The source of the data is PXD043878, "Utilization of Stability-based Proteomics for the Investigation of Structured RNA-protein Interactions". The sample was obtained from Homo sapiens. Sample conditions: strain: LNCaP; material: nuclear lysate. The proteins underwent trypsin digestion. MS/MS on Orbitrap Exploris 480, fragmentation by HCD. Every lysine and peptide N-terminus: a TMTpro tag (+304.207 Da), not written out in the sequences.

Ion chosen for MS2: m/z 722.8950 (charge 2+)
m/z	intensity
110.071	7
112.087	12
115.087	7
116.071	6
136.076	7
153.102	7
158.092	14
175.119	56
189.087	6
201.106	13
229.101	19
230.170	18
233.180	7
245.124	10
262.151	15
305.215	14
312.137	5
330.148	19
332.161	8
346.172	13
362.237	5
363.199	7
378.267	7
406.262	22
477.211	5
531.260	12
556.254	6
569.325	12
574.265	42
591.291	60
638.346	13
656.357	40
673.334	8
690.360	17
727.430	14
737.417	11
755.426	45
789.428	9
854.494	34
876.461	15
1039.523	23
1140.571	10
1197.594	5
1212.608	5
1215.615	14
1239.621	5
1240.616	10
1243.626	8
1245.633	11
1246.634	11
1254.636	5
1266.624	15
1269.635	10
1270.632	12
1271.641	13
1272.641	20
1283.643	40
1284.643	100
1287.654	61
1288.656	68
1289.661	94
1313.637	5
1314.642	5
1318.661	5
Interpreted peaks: y5 = 591.291; y1 = 175.119; b4 = 755.426; y5-NH3 = 574.265; b3 = 656.357; b5 = 854.494; y9 = 1039.523; b1 = 406.262; PM internal = 229.101; PMT internal = 330.148; y6 = 690.360; y8 = 876.461; y2 = 262.151; whole tag = 305.215; y1-NH3 = 158.092; a4 = 727.430; PM-CO internal = 201.106; y3-NH3 = 346.172; b3-H2O = 638.346; Imm-R-NH3 = 112.087; b2 = 569.325; b4-H2O = 737.417; y2-NH3 = 245.124; y7 = 789.428; y6-NH3 = 673.334; y3 = 363.199; a1 = 378.267; Imm-Y = 136.076; TS internal = 189.087; y4-NH3 = 477.211; PMT-H2O internal = 312.137
Top candidate: TYSVVPMTSR
Reliability: high, 99%
Modifications: only the fixed ones; Theoretical neutral mass: 1443.7716 Da; Precursor mass error: +2.6 ppm; Share of listed intensity explained: 49%; Bond coverage: 8 of 9; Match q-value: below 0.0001; Protein match: DNA-dependent protein kinase catalytic subunit (PRKDC, P78527); Protein's organism: Homo sapiens; Observed mass: 1443.775 Da